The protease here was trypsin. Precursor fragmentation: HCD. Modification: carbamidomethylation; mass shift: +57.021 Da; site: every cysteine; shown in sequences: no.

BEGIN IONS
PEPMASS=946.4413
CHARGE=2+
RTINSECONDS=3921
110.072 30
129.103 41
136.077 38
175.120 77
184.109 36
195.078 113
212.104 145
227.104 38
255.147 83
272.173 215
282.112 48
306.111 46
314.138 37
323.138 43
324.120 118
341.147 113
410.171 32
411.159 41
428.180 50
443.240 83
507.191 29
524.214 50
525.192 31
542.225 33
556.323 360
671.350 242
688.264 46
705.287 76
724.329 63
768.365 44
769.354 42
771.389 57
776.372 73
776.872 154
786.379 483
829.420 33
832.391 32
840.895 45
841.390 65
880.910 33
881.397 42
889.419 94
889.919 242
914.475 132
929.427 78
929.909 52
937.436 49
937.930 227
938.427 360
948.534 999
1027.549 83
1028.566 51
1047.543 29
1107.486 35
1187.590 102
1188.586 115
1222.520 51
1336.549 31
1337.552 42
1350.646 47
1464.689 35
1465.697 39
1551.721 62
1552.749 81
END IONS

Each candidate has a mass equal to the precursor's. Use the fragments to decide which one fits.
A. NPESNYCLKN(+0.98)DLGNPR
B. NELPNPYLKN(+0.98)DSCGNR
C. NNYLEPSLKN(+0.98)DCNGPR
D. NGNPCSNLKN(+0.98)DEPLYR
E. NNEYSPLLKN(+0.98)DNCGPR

Choice A (NPESNYCLKN(+0.98)DLGNPR). b and y ions matched: 21 for A, 2 for B, 5 for C, 2 for D and 6 for E.

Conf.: 99%
Fragment annotation: 136.077 is imm Y; 175.120 is y1; 184.109 is a2; 195.078 is b2-NH3; 212.104 is b2; 227.104 is internal PE; 255.147 is y2-NH3; 272.173 is y2; 314.138 is internal PES; 323.138 is b3-H2O; 324.120 is b3-NH3; 341.147 is b3; 410.171 is b4-H2O; 428.180 is b4; 443.240 is y4; 524.214 is b5-H2O; 525.192 is b5-NH3; 542.225 is b5; 556.323 is y5; 671.350 is y6; 688.264 is b6-NH3; 705.287 is b6; 768.365 is y7-H2O; 769.354 is y7-NH3; 776.372 is y13++; 786.379 is y7; 840.895 is y14++; 841.390 is y14++ 13C; 880.910 is y15-NH3++; 889.419 is y15++; 914.475 is y8; 937.436 is precursor-H2O++; 937.930 is precursor-NH3++; 938.427 is precursor-NH3++ 13C; 1027.549 is y9; 1187.590 is y10; 1188.586 is y10 13C; 1336.549 is b11; 1337.552 is b11 13C; 1350.646 is y11; 1464.689 is y12; 1465.697 is y12 13C; 1551.721 is y13